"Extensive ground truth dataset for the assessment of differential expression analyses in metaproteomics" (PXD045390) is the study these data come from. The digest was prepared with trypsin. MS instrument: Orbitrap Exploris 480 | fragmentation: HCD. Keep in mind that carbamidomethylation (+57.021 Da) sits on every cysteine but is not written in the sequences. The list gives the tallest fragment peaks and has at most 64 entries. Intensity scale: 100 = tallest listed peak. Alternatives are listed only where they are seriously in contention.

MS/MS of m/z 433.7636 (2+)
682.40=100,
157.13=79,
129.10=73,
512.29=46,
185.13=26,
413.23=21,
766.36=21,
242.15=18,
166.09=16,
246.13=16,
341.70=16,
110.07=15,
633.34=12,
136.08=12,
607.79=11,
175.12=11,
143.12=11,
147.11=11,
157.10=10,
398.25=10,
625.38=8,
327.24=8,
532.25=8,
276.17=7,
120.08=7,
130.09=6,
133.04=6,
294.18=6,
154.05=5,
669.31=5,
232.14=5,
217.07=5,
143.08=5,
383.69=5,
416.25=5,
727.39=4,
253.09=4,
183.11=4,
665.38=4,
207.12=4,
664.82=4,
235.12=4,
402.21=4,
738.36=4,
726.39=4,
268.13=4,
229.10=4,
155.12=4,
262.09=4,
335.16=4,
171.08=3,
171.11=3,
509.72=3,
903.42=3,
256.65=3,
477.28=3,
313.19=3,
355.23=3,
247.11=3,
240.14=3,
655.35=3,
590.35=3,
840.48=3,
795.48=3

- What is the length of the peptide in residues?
  8 residues long.

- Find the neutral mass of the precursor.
  The m/z less the proton mass (1.00728), all multiplied by 2, is 865.513 Da.

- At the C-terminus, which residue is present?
  That is arginine (R).

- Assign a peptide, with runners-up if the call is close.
  1. ALGIVHTR - 99%

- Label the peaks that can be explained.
  y1 175.12, y2 276.17, y3 413.23, y4 512.29, y4(2+) 256.65, y5 625.38, y5(2+) 313.19, y6 682.40, y6(2+) 341.70, y7 795.48, y7(2+) 398.25, b2 185.13, b3 242.15, b4 355.23, a2 157.13, a4 327.24, internal LG-CO 143.12, internal LG 171.11, Imm-H 110.07
Likely interfering peptide: GVVM(ox)NPVDHPHGGGEGR/4 at m/z 433.46, with b2 157.10, y2 232.14, y6 532.25, y7 669.31, y8 766.36, y9 903.42